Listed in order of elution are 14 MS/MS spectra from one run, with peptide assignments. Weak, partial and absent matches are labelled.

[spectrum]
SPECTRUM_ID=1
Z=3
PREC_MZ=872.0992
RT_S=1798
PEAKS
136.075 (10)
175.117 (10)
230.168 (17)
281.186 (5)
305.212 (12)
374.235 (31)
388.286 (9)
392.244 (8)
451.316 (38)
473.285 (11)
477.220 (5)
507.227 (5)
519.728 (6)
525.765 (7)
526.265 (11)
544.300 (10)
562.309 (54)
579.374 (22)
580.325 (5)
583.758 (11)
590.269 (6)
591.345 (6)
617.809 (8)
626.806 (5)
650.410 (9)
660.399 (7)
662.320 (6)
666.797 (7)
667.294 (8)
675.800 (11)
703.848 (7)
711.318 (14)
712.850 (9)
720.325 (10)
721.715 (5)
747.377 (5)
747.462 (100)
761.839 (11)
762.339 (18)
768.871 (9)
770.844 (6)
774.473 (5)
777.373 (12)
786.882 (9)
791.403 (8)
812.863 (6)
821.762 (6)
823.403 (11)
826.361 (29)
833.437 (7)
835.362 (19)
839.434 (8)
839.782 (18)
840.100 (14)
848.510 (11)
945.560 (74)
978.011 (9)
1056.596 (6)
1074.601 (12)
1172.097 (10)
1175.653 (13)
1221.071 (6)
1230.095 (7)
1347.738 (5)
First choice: [+304.2071]-SST[+79.9663]PSHGQTTATEPTPAQK[+304.2071] (uncertain); else [+304.2071]-SSTPS[+79.9663]HGQTTATEPTPAQK[+304.2071] (outside chance); else [+304.2071]-SS[+79.9663]TPSHGQTTATEPTPAQK[+304.2071] (outside chance)
The site of the modification is ambiguous.
Peaks accounted for (first sequence):
tag ion	305.212
y4^2	374.235
b1	392.244
y1	451.316
y6^2	473.285
internal PSHGQ	507.227
b7^2	519.728
b3-H3PO4	562.309
y2	579.374
b8^2	583.758
y3	650.410
b10-H2O^2	675.800
b11-H2O^2	711.318
b11^2	720.325
y4	747.462
b12-H2O^2	761.839
b12-NH3^2	762.339
b12^2	770.844
b5-H2O	826.361
b13^2	835.362
prec-H3PO4^3	839.434
y5	848.510
y6	945.560
y16^2	978.011
y7-H2O	1056.596
y7	1074.601
y8	1175.653
y10	1347.738

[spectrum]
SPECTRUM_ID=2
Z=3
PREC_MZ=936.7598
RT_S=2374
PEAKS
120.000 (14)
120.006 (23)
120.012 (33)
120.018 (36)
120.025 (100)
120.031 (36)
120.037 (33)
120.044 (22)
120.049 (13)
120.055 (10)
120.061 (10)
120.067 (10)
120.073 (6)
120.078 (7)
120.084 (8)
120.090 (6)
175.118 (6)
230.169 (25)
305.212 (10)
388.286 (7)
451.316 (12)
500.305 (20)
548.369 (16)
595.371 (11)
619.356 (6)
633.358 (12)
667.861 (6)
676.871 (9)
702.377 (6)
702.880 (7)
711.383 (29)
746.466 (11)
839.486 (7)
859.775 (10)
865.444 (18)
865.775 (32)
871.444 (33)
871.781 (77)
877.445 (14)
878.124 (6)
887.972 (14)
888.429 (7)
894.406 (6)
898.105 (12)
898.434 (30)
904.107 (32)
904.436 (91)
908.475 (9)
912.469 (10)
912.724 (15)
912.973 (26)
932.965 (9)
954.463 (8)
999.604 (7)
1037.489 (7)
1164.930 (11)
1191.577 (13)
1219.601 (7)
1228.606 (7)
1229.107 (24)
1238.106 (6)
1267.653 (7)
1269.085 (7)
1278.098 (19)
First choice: [+304.2071]-K[+304.2071]FDHESS[+79.9663]PGT[+79.9663]DEDK[+304.2071]SG (favoured); else [+304.2071]-K[+304.2071]FDHES[+79.9663]SPGT[+79.9663]DEDK[+304.2071]SG (outside chance)
The site of the modification is ambiguous.
Peaks accounted for (first sequence):
imm(F)	120.078
tag ion	305.212
b3^2	500.305
y3	595.371
b5^2	633.358
b6-H2O^2	667.861
b6^2	676.871
b7-H3PO4^2	711.383
prec-H3PO4^3	904.107
prec-H3PO4^3 M+1	904.436
y6	954.463
b3	999.604
y7-H3PO4	1037.489
y9-H3PO4	1191.577

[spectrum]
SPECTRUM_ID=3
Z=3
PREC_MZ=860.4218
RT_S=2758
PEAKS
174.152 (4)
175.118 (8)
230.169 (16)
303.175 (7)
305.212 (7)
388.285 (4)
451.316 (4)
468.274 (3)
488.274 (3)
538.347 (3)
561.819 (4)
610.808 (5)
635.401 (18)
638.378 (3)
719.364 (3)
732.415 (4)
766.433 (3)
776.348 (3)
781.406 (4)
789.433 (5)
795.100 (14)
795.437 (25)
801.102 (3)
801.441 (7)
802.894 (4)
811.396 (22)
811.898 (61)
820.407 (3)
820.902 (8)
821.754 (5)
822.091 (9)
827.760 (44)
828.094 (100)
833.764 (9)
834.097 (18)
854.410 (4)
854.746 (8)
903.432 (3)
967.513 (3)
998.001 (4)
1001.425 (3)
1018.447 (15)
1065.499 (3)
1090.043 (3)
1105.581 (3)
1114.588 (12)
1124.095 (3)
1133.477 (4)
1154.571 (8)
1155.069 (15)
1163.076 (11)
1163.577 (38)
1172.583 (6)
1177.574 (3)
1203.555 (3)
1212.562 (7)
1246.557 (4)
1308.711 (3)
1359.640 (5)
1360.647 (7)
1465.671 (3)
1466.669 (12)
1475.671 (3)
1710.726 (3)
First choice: [+304.2071]-GGS[+79.9663]SK[+304.2071]DLLDNQSQEEQR (favoured); else [+304.2071]-GGSS[+79.9663]K[+304.2071]DLLDNQSQEEQR (outside chance)
The site of the modification is ambiguous.
Peaks accounted for (first sequence):
y1	175.118
y2	303.175
tag ion	305.212
b3-H3PO4	488.274
b6-H3PO4^2	561.819
b6^2	610.808
b9-H3PO4^2	732.415
y6	776.348
b9^2	781.406
b10-H3PO4^2	789.433
prec-H3PO4^3	827.760
prec-H3PO4^3 M+1	828.094
prec-H2O^3	854.410
prec-NH3^3	854.746
y8-NH3	1001.425
y8	1018.447
b15-H3PO4^2	1090.043
b5	1105.581
y9	1133.477
y10	1246.557
y11	1359.640
y11 M+1	1360.647

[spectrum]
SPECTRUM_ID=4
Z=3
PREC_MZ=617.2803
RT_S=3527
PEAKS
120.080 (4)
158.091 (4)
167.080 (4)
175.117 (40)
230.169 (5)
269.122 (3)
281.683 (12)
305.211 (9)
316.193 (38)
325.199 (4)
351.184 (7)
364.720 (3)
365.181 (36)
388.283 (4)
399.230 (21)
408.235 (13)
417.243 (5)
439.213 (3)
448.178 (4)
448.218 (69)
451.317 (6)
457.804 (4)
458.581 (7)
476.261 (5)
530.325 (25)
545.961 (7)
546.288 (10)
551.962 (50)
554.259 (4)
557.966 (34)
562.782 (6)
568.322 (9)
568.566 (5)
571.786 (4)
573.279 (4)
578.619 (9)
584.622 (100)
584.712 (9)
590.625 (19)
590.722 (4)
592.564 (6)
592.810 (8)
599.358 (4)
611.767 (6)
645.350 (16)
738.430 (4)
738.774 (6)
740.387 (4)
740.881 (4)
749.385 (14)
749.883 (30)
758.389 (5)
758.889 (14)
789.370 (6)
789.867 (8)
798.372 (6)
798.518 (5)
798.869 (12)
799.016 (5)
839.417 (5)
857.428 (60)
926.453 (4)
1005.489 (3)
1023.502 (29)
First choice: [+304.2071]-TRS[+79.9663]PS[+79.9663]PDDILER (secure)
Elemental formula: C65[13C]7H123N19[15N]2O31P2; Matched intensity: 57%
Peaks accounted for:
y1-NH3	158.091
y1	175.117
b2^2	281.683
tag ion	305.211
b3-H3PO4^2	316.193
b4-H3PO4^2	364.720
b3^2	365.181
y3-H2O	399.230
y3	417.243
b5-H3PO4^2	448.218
y4	530.325
b7-H3PO4^2	554.259
prec-H3PO4^3	584.622
b8-H3PO4^2	611.767
y5	645.350
b11-H3PO4^2	789.370
b11-H3PO4^2 M+1	789.867
y7-H2O	839.417
y7	857.428
y8-H3PO4	926.453
y9-H3PO4	1023.502

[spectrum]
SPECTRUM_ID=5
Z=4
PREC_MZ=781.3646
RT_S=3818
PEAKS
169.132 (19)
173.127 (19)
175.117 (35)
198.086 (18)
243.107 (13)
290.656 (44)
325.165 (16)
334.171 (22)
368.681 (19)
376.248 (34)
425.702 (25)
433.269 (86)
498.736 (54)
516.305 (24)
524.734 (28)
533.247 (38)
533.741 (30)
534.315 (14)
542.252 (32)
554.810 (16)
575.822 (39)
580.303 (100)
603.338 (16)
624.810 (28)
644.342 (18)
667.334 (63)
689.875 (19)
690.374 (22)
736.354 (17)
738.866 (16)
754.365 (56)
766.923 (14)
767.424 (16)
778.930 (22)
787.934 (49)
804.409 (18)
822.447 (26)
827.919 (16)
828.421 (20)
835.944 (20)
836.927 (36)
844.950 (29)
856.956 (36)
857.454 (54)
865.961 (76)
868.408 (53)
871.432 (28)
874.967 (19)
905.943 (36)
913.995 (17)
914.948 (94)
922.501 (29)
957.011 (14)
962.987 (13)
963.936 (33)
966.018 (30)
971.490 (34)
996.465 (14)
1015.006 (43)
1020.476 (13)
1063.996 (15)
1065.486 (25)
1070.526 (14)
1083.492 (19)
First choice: [+304.2071]-AGM[+15.9949]SSNQSISS[+79.9663]PVLDAVPRT[+79.9663]PSRER (probable); else [+304.2071]-AGM[+15.9949]SSNQSISS[+79.9663]PVLDAVPRTPS[+79.9663]RER (outside chance)
The site of the modification is ambiguous.
Elemental formula: C116[13C]7H211N37[15N]2O49P2S; Matched intensity: 56%
Peaks accounted for (first sequence):
y1	175.117
internal NQ	243.107
b1	376.248
b2	433.269
b3-CH4SO	516.305
y10-H3PO4^2	575.822
b3	580.303
b4-CH4SO	603.338
y10^2	624.810
y5	644.342
b4	667.334
y12-H3PO4^2	689.875
y12-H3PO4^2 M+1	690.374
b5-H2O	736.354
y12^2	738.866
b5	754.365
y14-H3PO4^2	787.934
b6-CH4SO	804.409
y14-H2O^2	827.919
y14-H2O^2 M+1	828.421
y14^2	836.927
b6	868.408
y15-H3PO4^2	871.432
y16-H3PO4^2	914.948
y16^2	963.936
y17-H3PO4^2	971.490
b7	996.465
y18-H3PO4^2	1015.006
y17^2	1020.476
y18^2	1063.996
b8-H2O	1065.486
b8	1083.492

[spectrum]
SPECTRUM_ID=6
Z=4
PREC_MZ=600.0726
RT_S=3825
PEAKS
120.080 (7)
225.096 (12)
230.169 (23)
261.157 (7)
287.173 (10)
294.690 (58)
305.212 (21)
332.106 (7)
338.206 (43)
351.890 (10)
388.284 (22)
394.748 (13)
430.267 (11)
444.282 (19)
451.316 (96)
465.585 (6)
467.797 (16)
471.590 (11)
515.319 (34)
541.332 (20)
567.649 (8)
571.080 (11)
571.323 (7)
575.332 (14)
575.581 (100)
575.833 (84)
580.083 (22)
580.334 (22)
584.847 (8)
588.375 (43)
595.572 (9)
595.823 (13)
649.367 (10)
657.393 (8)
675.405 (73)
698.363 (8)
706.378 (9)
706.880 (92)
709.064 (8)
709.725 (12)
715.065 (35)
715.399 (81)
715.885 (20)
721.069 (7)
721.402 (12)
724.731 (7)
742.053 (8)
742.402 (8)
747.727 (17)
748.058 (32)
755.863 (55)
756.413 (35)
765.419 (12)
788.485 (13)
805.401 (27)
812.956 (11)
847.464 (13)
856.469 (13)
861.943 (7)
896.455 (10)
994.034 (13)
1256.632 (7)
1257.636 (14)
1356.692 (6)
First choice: [+304.2071]-QK[+304.2071]S[+79.9663]FSEDVISHK[+304.2071] (secure)
Elemental formula: C85[13C]21H173N20[15N]6O33P; Matched intensity: 63%
Peaks accounted for:
imm(F)	120.080
internal SH	225.096
y2^2	294.690
tag ion	305.212
internal SED	332.106
y3^2	338.206
y4^2	394.748
y5^2	444.282
y1	451.316
b3-H3PO4^2	467.797
b4-H3PO4^2	541.332
prec-H3PO4^4	575.581
prec-H3PO4^4 M+1	575.833
b5-H3PO4^2	584.847
y2	588.375
prec-H2O^4	595.572
prec-NH3^4	595.823
b6-H3PO4^2	649.367
y3-H2O	657.393
y3	675.405
b7-H3PO4^2	706.880
b7^2	755.863
b8-H3PO4^2	756.413
y4	788.485
b8^2	805.401
b9-H3PO4^2	812.956
b10-H3PO4^2	856.469
b9^2	861.943
b10-H2O^2	896.455

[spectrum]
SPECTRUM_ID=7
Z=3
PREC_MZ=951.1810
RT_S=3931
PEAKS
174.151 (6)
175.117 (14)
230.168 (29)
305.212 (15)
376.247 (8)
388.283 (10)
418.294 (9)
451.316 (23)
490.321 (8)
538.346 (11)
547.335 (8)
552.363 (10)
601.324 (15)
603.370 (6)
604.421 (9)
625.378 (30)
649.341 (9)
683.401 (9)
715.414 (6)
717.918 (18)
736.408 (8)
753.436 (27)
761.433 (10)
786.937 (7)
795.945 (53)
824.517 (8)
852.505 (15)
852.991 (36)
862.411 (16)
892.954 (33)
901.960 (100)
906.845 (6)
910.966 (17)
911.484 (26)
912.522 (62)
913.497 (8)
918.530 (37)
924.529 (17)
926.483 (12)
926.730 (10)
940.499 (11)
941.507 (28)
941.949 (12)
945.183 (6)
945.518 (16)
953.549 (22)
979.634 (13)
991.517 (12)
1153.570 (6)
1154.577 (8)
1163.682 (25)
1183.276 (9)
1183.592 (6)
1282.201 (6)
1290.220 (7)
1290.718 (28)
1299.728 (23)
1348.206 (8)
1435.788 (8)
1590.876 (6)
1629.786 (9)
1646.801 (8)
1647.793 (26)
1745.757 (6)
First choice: [+304.2071]-LEK[+304.2071]PETQSS[+79.9663]PITVQSSK[+304.2071] (secure)
Elemental formula: C103[13C]21H211N24[15N]6O42P; Matched intensity: 37%
Peaks accounted for:
tag ion	305.212
b1	418.294
y1	451.316
b3^2	490.321
y2	538.346
b2	547.335
b5^2	603.370
y3	625.378
b7^2	717.918
y4-NH3	736.408
y4	753.436
b8^2	761.433
b9-H3PO4^2	795.945
y5	852.505
prec-H3PO4^3	918.530
prec-H2O^3	945.183
prec-H2O^3 M+1	945.518
y6	953.549
b3	979.634
b12-H2O^2	991.517
y8	1163.682
b9-H3PO4	1590.876
y12-NH3	1629.786
y12	1646.801

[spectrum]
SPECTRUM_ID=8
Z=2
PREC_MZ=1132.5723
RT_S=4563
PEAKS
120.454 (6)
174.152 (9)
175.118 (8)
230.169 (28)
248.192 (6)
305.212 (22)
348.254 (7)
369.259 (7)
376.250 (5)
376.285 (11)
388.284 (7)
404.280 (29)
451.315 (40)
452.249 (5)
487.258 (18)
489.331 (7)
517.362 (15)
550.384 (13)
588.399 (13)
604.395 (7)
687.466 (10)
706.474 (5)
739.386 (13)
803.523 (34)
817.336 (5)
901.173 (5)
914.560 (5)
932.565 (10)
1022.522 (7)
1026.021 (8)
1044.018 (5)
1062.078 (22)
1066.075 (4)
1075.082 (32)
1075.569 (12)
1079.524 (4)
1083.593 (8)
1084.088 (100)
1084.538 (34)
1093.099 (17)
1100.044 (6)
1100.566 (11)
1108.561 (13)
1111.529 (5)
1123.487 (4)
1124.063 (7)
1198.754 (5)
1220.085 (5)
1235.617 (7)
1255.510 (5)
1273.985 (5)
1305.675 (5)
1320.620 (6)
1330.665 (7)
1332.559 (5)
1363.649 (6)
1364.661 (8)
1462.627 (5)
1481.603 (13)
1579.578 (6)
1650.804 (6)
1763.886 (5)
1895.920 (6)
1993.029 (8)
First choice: [+304.2071]-VLSS[+79.9663]TSEEDEPGVVK[+304.2071] (uncertain); else [+304.2071]-VLSSTS[+79.9663]EEDEPGVVK[+304.2071] (outside chance); else [+304.2071]-VLSST[+79.9663]SEEDEPGVVK[+304.2071] (outside chance)
The site of the modification is ambiguous.
Peaks accounted for (first sequence):
tag ion	305.212
a1	376.285
b1	404.280
y1	451.315
b2	517.362
y2	550.384
b3	604.395
y4	706.474
y5	803.523
y6-H2O	914.560
y6	932.565
prec-H3PO4^2	1083.593
prec-NH3^2	1124.063
y9	1305.675
b10-H3PO4	1363.649
b10-H3PO4 M+1	1364.661

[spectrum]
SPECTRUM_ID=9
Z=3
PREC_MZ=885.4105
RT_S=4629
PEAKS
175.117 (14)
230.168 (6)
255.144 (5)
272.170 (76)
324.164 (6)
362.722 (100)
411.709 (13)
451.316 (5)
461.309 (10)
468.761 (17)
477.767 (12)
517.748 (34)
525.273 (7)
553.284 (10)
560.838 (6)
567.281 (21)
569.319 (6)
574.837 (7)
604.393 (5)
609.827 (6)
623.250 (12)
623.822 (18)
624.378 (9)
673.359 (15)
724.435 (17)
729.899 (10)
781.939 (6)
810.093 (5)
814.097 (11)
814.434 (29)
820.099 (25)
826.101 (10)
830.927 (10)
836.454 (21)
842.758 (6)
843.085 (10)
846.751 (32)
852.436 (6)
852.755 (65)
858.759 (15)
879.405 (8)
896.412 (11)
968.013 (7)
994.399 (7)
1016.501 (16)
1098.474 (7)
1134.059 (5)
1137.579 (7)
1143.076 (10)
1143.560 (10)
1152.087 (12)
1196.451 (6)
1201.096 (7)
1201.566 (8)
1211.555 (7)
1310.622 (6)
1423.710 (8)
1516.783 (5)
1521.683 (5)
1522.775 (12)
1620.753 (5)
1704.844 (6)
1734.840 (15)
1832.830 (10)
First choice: [+304.2071]-RPPS[+79.9663]PDVIVLSDNEQPSS[+79.9663]PR (probable)
Elemental formula: C101[13C]7H179N29[15N]2O42P2; Matched intensity: 65%
Peaks accounted for:
y1	175.117
y2-NH3	255.144
y2	272.170
b4-H3PO4^2	362.722
b4^2	411.709
b1	461.309
b6-H3PO4^2	468.761
b6^2	517.748
y5-H3PO4	525.273
b7^2	567.281
b8-H3PO4^2	574.837
y5	623.250
b8^2	623.822
b9^2	673.359
b4-H3PO4	724.435
b10^2	729.899
b12-H3PO4^2	781.939
b12^2	830.927
prec-H3PO4^3	852.755
prec-H2O^3	879.405
y8-H3PO4	896.412
y8	994.399
b15^2	1016.501
y10-H3PO4	1098.474
y10	1196.451
y11-H3PO4	1211.555
y12-H3PO4	1310.622
y13-H3PO4	1423.710
y13	1521.683
y14-H3PO4	1522.775
y14	1620.753
y16-H3PO4	1734.840
y16	1832.830

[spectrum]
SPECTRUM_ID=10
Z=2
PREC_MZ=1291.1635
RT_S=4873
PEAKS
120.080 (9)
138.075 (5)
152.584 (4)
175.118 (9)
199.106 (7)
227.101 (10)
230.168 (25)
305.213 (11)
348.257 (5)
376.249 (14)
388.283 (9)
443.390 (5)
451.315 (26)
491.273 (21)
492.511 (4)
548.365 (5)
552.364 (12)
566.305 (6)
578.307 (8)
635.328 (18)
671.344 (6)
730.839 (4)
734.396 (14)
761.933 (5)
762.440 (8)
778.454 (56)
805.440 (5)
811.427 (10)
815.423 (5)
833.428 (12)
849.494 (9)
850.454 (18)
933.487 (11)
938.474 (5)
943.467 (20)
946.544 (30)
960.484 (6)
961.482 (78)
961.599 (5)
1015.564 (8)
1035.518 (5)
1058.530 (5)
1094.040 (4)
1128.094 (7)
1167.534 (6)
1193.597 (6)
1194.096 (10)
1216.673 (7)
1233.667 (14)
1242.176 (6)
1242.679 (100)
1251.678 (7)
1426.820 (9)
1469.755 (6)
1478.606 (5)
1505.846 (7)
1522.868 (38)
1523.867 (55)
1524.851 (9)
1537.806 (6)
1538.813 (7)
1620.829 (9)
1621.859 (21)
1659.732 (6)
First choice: [+304.2071]-ADSGPTQPPLSLS[+79.9663]PAPETK[+304.2071] (probable)
Elemental formula: C98[13C]14H184N23[15N]4O39P; Matched intensity: 57%
Peaks accounted for:
internal PT	199.106
internal PE	227.101
tag ion	305.213
a1	348.257
b1	376.249
y1	451.315
b2	491.273
y2	552.364
b3	578.307
b4	635.328
y12-H3PO4^2	761.933
y12-H3PO4^2 M+1	762.440
y4	778.454
b6-H2O	815.423
b6	833.428
y5	849.494
a7	933.487
b7-H2O	943.467
y6	946.544
b7	961.482
y7-H3PO4	1015.564
b8	1058.530
prec-H3PO4^2	1242.176
y12-H3PO4	1522.868
y12-H3PO4 M+1	1523.867
b13-H3PO4	1537.806
b13-H3PO4 M+1	1538.813
y12	1620.829

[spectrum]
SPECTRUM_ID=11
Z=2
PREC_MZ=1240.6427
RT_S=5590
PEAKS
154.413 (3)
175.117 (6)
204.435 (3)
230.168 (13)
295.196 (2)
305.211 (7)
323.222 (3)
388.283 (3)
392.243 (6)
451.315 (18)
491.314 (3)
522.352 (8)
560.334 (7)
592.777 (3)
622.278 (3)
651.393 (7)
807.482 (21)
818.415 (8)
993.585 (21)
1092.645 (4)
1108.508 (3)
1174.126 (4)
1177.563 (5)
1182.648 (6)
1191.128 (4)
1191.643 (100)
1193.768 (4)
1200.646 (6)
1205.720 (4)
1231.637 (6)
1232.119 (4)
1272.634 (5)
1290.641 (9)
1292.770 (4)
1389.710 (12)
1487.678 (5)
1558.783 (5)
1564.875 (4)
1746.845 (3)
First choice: [+304.2071]-SVS[+79.9663]EESANSLVSVGVEAK[+304.2071] (secure)
Elemental formula: C90[13C]14H177N22[15N]4O40P; Matched intensity: 77%
Peaks accounted for:
tag ion	305.211
b1	392.243
y1	451.315
b2	491.314
y2	522.352
b3-H3PO4	560.334
y3	651.393
y5	807.482
b5-H3PO4	818.415
y7	993.585
y8	1092.645
b9-H3PO4	1177.563
prec-H3PO4^2	1191.643
y9	1205.720
prec-H2O^2	1231.637
prec-NH3^2	1232.119
b10-H3PO4	1290.641
y10	1292.770
b11-H3PO4	1389.710
b11	1487.678
y13	1564.875

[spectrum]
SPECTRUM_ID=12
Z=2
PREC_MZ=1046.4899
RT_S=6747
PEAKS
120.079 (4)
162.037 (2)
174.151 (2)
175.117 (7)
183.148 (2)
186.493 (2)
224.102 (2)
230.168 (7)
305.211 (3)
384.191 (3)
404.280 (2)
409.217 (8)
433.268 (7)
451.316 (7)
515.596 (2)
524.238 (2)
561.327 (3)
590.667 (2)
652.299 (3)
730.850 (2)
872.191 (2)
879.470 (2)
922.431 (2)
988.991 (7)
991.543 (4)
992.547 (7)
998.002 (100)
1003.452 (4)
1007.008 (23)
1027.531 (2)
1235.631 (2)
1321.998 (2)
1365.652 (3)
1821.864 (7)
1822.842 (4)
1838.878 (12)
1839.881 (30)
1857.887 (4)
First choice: [+304.2071]-QQS[+79.9663]EEDLLLQDFSR (secure)
Elemental formula: C80[13C]7H140N21[15N]2O34P; Matched intensity: 16%
Peaks accounted for:
imm(F)	120.079
y1	175.117
tag ion	305.211
y3	409.217
b1	433.268
y4	524.238
b2	561.327
y5	652.299
y8	991.543
b6-H3PO4	1003.452
y10	1235.631

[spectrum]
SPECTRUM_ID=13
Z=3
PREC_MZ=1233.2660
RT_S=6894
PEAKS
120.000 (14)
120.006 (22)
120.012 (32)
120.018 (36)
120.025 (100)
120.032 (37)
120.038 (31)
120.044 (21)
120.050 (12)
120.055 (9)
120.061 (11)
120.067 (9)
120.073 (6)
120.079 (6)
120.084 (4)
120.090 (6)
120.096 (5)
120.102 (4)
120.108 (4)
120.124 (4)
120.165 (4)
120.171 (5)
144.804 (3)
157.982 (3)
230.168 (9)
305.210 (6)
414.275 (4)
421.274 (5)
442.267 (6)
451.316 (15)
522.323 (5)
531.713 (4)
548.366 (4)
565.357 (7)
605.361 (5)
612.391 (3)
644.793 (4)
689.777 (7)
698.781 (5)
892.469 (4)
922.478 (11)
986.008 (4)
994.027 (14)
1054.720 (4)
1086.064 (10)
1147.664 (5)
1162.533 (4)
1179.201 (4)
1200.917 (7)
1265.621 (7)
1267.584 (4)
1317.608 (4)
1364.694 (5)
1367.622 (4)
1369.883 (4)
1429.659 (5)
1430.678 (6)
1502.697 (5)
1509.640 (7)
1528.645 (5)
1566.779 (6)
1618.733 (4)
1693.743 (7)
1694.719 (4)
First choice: [+304.2071]-HSSGEQDTS[+79.9663]TLPSPPLLTTVEDVNQDNK[+304.2071] (outside chance); else [+304.2071]-HSSGEQDT[+79.9663]STLPSPPLLTTVEDVNQDNK[+304.2071] (outside chance); else [+304.2071]-HSSGEQDTST[+79.9663]LPSPPLLTTVEDVNQDNK[+304.2071] (outside chance); else [+304.2071]-HSS[+79.9663]GEQDTSTLPSPPLLTTVEDVNQDNK[+304.2071] (outside chance)
The site of the modification is ambiguous.
Peaks accounted for (first sequence):
tag ion	305.210
a1	414.275
b1	442.267
y1	451.316
y2	565.357
b10-H2O^2	698.781
y5	922.478
y15^2	994.027
y17^2	1086.064
y8	1265.621
y9	1364.694
b11-H3PO4	1429.659
b11-H2O	1509.640
y11	1566.779
b13-H2O	1693.743
b13-NH3	1694.719

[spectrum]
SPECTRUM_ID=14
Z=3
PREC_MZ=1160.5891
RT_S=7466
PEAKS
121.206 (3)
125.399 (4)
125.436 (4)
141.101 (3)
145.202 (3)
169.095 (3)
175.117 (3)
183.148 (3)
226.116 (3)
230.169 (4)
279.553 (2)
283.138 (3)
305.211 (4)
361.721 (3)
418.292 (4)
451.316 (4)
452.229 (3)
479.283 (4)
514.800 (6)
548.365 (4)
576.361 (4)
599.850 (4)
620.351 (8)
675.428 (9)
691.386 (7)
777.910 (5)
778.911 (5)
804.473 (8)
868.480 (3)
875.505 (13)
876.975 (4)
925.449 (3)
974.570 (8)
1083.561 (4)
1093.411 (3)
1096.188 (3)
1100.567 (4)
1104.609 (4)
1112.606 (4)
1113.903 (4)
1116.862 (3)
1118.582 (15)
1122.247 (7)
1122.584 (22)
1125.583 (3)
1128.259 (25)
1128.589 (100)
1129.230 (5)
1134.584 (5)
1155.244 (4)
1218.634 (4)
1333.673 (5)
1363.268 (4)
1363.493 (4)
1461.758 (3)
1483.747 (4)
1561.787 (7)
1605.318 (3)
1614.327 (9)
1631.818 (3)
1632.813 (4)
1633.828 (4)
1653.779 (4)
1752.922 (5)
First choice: [+304.2071]-LSDALAVEDDQVAPVPLNVVETS[+79.9663]SSVRER (outside chance); else [+304.2071]-LSDALAVEDDQVAPVPLNVVETSSS[+79.9663]VRER (outside chance); else [+304.2071]-LSDALAVEDDQVAPVPLNVVETSS[+79.9663]SVRER (outside chance); else [+304.2071]-LSDALAVEDDQVAPVPLNVVET[+79.9663]SSSVRER (outside chance)
The site of the modification is ambiguous.
Peaks accounted for (first sequence):
y1	175.117
tag ion	305.211
b1	418.292
y8-H3PO4^2	452.229
b3	620.351
b4	691.386
y14-H3PO4^2	777.910
b5	804.473
b6	875.505
b7	974.570
b9	1218.634
b10	1333.673
b13	1631.818
b13 M+1	1632.813
b13 M+2	1633.828

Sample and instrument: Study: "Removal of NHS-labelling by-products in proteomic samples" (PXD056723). Species listed for the study: Homo sapiens and Bos taurus. Conditions of this sample: strain: Expi293; material: cell line tryptic peptides; treatment: pooled quench conditions; extract: phosphopeptide enriched (Zr IMAC); pooled channels: Tris, hydroxylamine, methylamine quench. For digestion, trypsin was used. The instrument in this experiment was Orbitrap Ascend; ions were fragmented by HCD.